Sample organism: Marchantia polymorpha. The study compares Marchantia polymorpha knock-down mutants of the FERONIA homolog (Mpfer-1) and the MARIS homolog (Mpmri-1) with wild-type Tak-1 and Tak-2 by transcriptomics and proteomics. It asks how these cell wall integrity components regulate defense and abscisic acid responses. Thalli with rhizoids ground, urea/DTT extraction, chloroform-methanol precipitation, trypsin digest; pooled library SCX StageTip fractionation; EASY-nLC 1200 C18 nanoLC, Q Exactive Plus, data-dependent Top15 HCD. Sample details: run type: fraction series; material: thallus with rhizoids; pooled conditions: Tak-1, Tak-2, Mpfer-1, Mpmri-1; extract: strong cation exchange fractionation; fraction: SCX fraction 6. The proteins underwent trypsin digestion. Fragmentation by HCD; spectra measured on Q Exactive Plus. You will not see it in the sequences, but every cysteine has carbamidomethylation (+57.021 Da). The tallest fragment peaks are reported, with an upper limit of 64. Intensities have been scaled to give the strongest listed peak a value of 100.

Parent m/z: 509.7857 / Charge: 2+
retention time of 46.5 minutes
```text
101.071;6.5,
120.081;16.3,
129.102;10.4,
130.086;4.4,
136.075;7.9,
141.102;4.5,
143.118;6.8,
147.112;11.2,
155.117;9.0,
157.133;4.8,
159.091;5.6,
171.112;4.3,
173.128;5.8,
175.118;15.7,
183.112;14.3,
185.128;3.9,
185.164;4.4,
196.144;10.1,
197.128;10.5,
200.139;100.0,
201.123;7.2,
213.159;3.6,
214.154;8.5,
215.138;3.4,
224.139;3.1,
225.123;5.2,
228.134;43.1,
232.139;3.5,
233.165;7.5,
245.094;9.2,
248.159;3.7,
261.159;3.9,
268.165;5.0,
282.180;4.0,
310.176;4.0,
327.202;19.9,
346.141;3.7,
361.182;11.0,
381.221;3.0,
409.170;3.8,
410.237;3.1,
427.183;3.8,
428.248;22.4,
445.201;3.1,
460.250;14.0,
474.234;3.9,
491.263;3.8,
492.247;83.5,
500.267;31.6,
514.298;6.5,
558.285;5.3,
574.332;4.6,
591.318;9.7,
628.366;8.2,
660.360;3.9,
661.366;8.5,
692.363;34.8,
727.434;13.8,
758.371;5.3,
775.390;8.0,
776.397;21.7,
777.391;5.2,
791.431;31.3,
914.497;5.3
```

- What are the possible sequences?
  NLVTVPM[Oxidation]TK, 99%

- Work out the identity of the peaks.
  {"y1-H2O": 129.10, "y1-NH3": 130.09, "y1": 147.11, "internal VT-CO": 173.13, "internal VT-H2O": 183.11, "internal LV-CO": 185.16, "internal VP": 197.13, "a2": 200.14, "internal VT": 201.12, "internal LV": 213.16, "b2": 228.13, "internal PM[Oxidation]": 245.09, "y2": 248.16, "b3-NH3": 310.18, "b3": 327.20, "internal PM[Oxidation]T": 346.14, "b4-H2O": 410.24, "b4": 428.25, "y4-H2O": 474.23, "y4": 492.25, "y5": 591.32, "y6-CH4SO": 628.37, "y6": 692.36, "y7-CH4SO": 727.43, "y7": 791.43}

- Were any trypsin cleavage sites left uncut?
  Zero.

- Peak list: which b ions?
  b2, b3 and b4.